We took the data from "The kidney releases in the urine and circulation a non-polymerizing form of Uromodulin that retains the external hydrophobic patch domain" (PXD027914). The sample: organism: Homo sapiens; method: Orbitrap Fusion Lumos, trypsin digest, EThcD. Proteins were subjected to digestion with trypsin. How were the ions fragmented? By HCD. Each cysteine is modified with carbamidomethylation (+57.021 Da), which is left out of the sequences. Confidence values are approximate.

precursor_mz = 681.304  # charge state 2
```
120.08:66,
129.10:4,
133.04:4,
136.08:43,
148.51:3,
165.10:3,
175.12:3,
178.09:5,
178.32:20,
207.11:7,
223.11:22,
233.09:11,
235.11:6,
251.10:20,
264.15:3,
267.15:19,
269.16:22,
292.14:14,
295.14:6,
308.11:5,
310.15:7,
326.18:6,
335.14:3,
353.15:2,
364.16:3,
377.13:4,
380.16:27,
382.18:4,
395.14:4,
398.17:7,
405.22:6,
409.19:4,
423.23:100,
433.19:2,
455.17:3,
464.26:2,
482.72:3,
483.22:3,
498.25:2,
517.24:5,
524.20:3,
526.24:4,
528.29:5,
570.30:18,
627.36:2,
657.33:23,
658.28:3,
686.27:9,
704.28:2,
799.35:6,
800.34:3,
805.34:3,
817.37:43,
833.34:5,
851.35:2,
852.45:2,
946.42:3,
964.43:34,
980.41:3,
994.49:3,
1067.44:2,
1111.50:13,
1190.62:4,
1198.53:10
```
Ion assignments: 269.16 [y(2) +HI], 326.18 [y(3) +G], 423.23 [y(4) +P], 570.30 [y(5) +F], 657.33 [y(6) +S], 817.37 [y(7) +C], 409.19 [y(7)++], 964.43 [y(8) +F], 482.72 [y(8)++], 1111.50 [y(9) +F], 1198.53 [y(10) +S], 251.10 [b(2) +YS], 398.17 [b(3) +F], 405.22 [y(4)-H2O], 799.35 [y(7)-H2O], 946.42 [y(8)-H2O], 233.09 [b(2)-H2O], 380.16 [b(3)-H2O], 223.11 [a(2)], 207.11 [int(SF-CO)], 235.11 [int(SF)], 267.15 [int(FF-CO)], 292.14 [int(PGH)], 295.14 [int(FF)], 308.11 [int(FC)], 364.16 [int(SFF-H2O)], 377.13 [int(FCS-H2O)], 382.18 [int(SFF)], 395.14 [int(FCS)], 455.17 [int(FFC)], 120.08 [immonium F], 133.04 [immonium C(cam)], 136.08 [immonium Y], 483.22 [y(8)++ 13C]
Best match: YSFFCSFPGHI 99%
Modifications: only the fixed ones | Calculated monoisotopic mass: 1360.5910 Da | Cleavages seen: 9 of 10 | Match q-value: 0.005 | Measured neutral mass: 1360.593 Da | Termini: one end was not made by the enzyme | Residues whose order the peaks leave open: H10-I11